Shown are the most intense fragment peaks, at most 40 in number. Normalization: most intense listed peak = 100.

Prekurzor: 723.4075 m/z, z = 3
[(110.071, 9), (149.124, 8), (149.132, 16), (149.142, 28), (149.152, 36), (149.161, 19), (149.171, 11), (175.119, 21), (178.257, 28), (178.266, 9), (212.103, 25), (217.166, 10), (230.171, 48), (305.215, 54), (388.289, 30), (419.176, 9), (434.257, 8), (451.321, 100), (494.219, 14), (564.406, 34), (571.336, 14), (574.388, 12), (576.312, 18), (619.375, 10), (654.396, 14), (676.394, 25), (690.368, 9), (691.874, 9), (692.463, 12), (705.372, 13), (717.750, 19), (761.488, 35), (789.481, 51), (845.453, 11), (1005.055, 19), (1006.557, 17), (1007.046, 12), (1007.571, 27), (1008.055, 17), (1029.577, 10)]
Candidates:
- K[+304.2071]GEGLPNFDNNNIK[+304.2071]	75%
- something unlisted	25%
Ions assigned:
[(110.071, 9) (n/a), (149.124, 8) (n/a), (149.132, 16) (n/a), (149.142, 28) (n/a), (149.152, 36) (n/a), (149.161, 19) (n/a), (149.171, 11) (n/a), (175.119, 21) (n/a), (178.257, 28) (n/a), (178.266, 9) (n/a), (212.103, 25) (n/a), (217.166, 10) (n/a), (230.171, 48) (n/a), (305.215, 54) (whole tag), (388.289, 30) (n/a), (419.176, 9) (n/a), (434.257, 8) (n/a), (451.321, 100) (y1), (494.219, 14) (n/a), (564.406, 34) (y2), (571.336, 14) (n/a), (574.388, 12) (n/a), (576.312, 18) (y7-NH3 2+), (619.375, 10) (b3), (654.396, 14) (n/a), (676.394, 25) (b4), (690.368, 9) (y9 2+), (691.874, 9) (n/a), (692.463, 12) (n/a), (705.372, 13) (n/a), (717.750, 19) (n/a), (761.488, 35) (a5), (789.481, 51) (b5), (845.453, 11) (n/a), (1005.055, 19) (n/a), (1006.557, 17) (n/a), (1007.046, 12) (n/a), (1007.571, 27) (n/a), (1008.055, 17) (n/a), (1029.577, 10) (n/a)]

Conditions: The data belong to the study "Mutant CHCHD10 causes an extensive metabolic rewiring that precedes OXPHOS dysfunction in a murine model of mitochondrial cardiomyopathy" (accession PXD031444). The sample was prepared from Mus musculus. The sample: material: heart. The peptides result from digestion with trypsin. Fragmentation was carried out by HCD, with Orbitrap Fusion Lumos as the instrument.